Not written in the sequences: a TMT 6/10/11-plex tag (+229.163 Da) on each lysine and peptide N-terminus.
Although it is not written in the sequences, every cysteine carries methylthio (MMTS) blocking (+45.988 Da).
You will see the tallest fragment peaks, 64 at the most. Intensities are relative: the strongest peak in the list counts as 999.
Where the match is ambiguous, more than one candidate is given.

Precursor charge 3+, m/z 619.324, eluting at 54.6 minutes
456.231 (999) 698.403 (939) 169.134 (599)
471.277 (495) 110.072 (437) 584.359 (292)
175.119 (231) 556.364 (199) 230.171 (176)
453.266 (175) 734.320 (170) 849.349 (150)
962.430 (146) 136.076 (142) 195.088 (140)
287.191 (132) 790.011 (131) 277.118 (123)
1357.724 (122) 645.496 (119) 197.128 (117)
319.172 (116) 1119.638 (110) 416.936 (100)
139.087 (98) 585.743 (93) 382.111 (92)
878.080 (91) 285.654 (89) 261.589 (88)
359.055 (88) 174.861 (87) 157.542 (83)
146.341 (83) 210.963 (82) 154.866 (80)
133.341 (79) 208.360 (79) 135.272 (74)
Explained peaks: y1 +R 175.119; y3 +GS 319.172; y4 +H 456.231; y6 +YD 734.320; y7 +D 849.349; y8 +L 962.430; b1 +G 287.191; b3 +PS 471.277; b4 +L 584.359; b5 +N 698.403; b3-H2O 453.266; a4 556.364; int(PV-CO) 169.134; int(HG) 195.088; int(PV) 197.128; Imm-H 110.072; Imm-Y 136.076; whole tag 230.171
Putative peptide: GPSLNPVLDYDHGSR
Assignment confidence: very strong, 99%
Other candidates: none found
Elemental formula: C78[13C]4H127N22[15N]O26 | Backbone bonds with an ion: 10 of 14 | Stretches of unproven order: P2-S3, P6-V7, Y10-D11, G13-S14

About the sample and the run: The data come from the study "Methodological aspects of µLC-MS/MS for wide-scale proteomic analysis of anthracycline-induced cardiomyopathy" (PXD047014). The sample derives from Oryctolagus cuniculus. Sample conditions: strain: New Zealand White; material: left ventricular myocardium; tmt channels: daunorubicin-treated and saline control, 3 animals each. Digestion protease: trypsin. The mass spectrometer used was Q Exactive, with HCD as the fragmentation method.